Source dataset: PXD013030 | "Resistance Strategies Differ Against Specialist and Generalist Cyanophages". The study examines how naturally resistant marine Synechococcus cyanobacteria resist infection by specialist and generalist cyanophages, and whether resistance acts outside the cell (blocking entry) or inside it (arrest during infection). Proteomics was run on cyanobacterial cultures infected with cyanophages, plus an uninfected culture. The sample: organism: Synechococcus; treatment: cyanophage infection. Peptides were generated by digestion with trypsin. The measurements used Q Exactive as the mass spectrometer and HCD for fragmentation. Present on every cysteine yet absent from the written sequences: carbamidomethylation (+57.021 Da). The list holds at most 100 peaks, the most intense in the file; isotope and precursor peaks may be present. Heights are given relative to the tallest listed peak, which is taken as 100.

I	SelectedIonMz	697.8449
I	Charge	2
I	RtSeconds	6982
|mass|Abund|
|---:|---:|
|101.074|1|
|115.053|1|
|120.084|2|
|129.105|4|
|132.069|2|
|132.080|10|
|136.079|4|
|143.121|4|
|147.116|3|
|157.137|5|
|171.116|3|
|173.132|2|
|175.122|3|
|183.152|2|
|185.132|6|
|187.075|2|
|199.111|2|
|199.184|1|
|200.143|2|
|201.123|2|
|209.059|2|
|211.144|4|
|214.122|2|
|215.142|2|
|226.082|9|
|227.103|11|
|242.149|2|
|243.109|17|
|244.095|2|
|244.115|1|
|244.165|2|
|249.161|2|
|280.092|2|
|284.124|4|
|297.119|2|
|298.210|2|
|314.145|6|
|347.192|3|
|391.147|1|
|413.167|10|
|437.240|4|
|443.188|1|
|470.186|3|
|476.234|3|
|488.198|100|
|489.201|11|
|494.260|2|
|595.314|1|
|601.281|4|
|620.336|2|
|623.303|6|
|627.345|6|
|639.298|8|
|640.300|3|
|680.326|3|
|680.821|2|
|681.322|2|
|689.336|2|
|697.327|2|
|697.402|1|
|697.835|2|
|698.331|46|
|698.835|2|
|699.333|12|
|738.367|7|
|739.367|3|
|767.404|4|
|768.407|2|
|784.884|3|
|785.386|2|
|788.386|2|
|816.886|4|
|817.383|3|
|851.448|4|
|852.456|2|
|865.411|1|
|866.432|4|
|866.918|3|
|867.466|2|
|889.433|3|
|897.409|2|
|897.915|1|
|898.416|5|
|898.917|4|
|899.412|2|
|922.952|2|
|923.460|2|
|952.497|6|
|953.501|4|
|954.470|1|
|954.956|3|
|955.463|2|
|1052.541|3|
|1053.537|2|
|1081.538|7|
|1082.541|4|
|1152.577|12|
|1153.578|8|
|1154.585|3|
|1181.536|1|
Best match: NQAETLVYQ(+0.98)AEK
Confidence in the match: confident, 99%
Elemental formula: C60H95N15O23; Error: +2.0 ppm; Cleavages seen: 8 of 11
Annotated peaks:
226.082  b2-NH3+
243.109  b2+
244.115  b2+ iso1
297.119  b3-NH3+
314.145  b3+
347.192  y3+
443.188  b4+
476.234  y4+
639.298  y5+
640.300  y5+ iso1
689.336  precursor-NH3++
738.367  y6+
739.367  y6+ iso1
851.448  y7+
852.456  y7+ iso1
952.497  y8+
953.501  y8+ iso1
1081.538  y9+
1082.541  y9+ iso1
1152.577  y10+
1153.578  y10+ iso1
1154.585  y10+ iso2